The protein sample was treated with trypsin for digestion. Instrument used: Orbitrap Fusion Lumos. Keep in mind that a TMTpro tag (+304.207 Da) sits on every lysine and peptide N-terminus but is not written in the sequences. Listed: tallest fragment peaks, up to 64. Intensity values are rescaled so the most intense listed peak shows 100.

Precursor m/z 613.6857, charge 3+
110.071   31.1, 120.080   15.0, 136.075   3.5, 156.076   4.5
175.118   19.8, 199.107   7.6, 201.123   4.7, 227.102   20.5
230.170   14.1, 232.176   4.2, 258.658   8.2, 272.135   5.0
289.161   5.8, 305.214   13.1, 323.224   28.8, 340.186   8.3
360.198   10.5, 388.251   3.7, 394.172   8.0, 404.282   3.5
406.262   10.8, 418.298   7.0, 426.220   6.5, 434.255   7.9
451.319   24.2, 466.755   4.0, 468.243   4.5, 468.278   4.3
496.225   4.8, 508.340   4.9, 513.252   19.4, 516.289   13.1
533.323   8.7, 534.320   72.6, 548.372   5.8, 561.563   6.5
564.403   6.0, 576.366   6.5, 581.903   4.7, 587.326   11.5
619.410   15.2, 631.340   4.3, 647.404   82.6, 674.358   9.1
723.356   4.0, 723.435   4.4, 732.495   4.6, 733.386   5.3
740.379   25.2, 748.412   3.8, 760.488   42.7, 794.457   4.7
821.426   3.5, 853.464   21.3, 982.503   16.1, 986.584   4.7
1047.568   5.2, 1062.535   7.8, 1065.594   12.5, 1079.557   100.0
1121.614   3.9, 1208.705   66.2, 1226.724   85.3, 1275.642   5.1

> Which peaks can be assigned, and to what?
y1 +R 175.118 | y2 +N 289.161 | y3 +H 426.220 | y4 +S 513.252 | y6 +QV 740.379 | y7 +L 853.464 | y8 +E 982.503 | y9 +P 1079.557 | b1 +T 406.262 | b2 +Q 534.320 | b3 +L 647.404 | b4 +L 760.488 | b6 +PE 986.584 | y2-NH3 272.135 | y4-NH3 496.225 | y6-NH3 723.356 | y9-NH3 1062.535 | a3 619.410 | a4 732.495 | int PE-CO 199.107 | int PE 227.102 | int LPE 340.186 | int PELQ 468.243 | imm. H 110.071 | whole tag 305.214

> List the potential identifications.
TQLLPELQVSHNR
Certainty: high
Not ruled out: none in contention

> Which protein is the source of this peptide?
Importin-11 (Ipo11, Q8K2V6), residues 476 to 488.

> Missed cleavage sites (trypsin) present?
None present.

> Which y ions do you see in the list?
y1, y2, y3, y4, y6, y7, y8 and y9.

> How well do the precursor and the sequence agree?
Computed m/z 613.6851, giving +1.0 ppm error.